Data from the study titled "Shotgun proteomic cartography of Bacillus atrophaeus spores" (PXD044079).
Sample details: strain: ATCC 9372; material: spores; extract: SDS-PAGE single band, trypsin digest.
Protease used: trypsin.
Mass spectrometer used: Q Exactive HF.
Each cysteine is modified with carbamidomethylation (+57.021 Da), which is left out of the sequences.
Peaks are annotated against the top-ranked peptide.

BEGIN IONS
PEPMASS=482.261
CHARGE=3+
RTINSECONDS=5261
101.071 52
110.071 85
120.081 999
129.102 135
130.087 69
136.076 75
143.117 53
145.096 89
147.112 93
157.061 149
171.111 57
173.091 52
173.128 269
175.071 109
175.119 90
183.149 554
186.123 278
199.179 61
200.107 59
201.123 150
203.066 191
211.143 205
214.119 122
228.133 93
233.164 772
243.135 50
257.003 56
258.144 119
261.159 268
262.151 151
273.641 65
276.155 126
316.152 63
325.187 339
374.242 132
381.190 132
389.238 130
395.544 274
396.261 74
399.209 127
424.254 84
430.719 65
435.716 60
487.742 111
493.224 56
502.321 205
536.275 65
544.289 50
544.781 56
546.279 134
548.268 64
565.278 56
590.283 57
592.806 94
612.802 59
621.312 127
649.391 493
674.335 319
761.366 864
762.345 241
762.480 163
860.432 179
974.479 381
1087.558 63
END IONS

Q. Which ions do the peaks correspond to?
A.
110.071	Imm-H
120.081	Imm-F
175.119	y1
183.149	int. LP-CO
186.123	int. NV-CO
200.107	y3++
211.143	int. LP
214.119	int. NV
228.133	int. LN
233.164	a2
261.159	b2
262.151	y2
273.641	y4++
325.187	int. PLN
381.190	y7++
395.544	y11+++
399.209	y3
424.254	int. PLNV
430.719	y8++
487.742	y9++
544.289	y10++
546.279	y4
592.806	y11++
674.335	y6
761.366	y7
860.432	y8
974.479	y9
1087.558	y10

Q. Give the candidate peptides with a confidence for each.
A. FLPLNVSGAFHSR
Chance of being right: 99%